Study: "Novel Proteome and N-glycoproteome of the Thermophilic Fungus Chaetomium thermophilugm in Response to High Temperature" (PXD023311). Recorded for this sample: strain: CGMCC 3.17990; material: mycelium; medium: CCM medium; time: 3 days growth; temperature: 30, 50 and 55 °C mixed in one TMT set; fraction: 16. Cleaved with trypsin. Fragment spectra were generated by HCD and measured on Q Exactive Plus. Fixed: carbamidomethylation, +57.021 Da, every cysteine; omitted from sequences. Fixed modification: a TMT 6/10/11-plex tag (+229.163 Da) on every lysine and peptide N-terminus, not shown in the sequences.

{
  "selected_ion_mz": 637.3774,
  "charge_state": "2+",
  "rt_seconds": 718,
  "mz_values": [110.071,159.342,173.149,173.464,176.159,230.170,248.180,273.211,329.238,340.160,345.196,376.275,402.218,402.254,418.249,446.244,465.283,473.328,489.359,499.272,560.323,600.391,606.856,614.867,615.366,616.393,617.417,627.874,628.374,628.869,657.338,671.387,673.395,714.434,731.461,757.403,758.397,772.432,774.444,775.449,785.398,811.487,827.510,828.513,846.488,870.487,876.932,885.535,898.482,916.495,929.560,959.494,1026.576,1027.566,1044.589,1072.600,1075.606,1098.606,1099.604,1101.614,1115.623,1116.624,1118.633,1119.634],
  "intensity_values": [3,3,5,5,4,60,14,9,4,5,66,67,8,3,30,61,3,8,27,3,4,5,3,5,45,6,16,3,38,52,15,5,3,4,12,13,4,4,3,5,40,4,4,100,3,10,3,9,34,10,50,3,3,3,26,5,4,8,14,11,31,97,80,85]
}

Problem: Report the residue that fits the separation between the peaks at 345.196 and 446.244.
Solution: Peak-to-peak difference 101.048; matches threonine (T), residue mass 101.048.

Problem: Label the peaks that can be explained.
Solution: 230.170 intact tag, 340.160 int(PNQ), 345.196 b1, 376.275 y1, 418.249 a2, 446.244 b2, 465.283 y6^2+, 489.359 y2, 600.391 y3-NH3, 617.417 y3, 628.374 p-H2O^2+, 628.869 p-NH3^2+, 657.338 b4, 714.434 y4-NH3, 731.461 y4, 757.403 a5, 785.398 b5, 811.487 y5-NH3, 828.513 y5, 870.487 a6, 898.482 b6, 929.560 y6

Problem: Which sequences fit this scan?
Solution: DTPNQIK
Certainty: 0.99

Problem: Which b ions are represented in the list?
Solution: b1, b2, b4, b5 and b6.